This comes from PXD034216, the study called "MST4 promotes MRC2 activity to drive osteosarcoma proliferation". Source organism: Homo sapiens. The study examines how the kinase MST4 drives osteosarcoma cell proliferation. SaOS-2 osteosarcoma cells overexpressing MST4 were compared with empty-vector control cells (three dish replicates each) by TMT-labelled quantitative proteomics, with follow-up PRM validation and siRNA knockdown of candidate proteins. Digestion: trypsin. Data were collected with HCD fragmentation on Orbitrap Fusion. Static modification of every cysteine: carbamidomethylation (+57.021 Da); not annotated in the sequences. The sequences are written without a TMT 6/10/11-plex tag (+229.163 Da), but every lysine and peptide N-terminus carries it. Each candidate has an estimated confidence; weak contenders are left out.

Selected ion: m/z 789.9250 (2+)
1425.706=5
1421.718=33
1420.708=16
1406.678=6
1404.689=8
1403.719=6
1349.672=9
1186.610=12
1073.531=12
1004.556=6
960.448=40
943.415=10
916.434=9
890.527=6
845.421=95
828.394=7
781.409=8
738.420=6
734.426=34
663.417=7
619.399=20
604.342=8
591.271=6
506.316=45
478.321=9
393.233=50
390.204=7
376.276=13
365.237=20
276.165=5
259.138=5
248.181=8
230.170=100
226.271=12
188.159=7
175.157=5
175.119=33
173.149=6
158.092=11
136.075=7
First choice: YLIN[+0.9840]GVNANNTR
Estimated confidence: confident
Chemical formula: C65[13C]4H112N19[15N]O22 | Mass error: -0.6 ppm | Bonds covered: 8 of 11 | Residues the ladder does not order: G5-N7, A8-N9
Annotated peaks:
1425.706=5 "unassigned"
1421.718=33 "unassigned"
1420.708=16 "unassigned"
1406.678=6 "unassigned"
1404.689=8 "unassigned"
1403.719=6 "unassigned"
1349.672=9 "unassigned"
1186.610=12 "y11"
1073.531=12 "y10"
1004.556=6 "b7"
960.448=40 "y9"
943.415=10 "y9-NH3"
916.434=9 "unassigned"
890.527=6 "unassigned"
845.421=95 "y8"
828.394=7 "y8-NH3"
781.409=8 "precursor-NH3(2+)"
738.420=6 "unassigned"
734.426=34 "b4"
663.417=7 "unassigned"
619.399=20 "b3"
604.342=8 "unassigned"
591.271=6 "unassigned"
506.316=45 "b2"
478.321=9 "a2"
393.233=50 "b1"
390.204=7 "y3"
376.276=13 "unassigned"
365.237=20 "a1"
276.165=5 "y2"
259.138=5 "y2-NH3"
248.181=8 "unassigned"
230.170=100 "intact tag"
226.271=12 "unassigned"
188.159=7 "unassigned"
175.157=5 "unassigned"
175.119=33 "y1"
173.149=6 "unassigned"
158.092=11 "y1-NH3"
136.075=7 "immonium Y"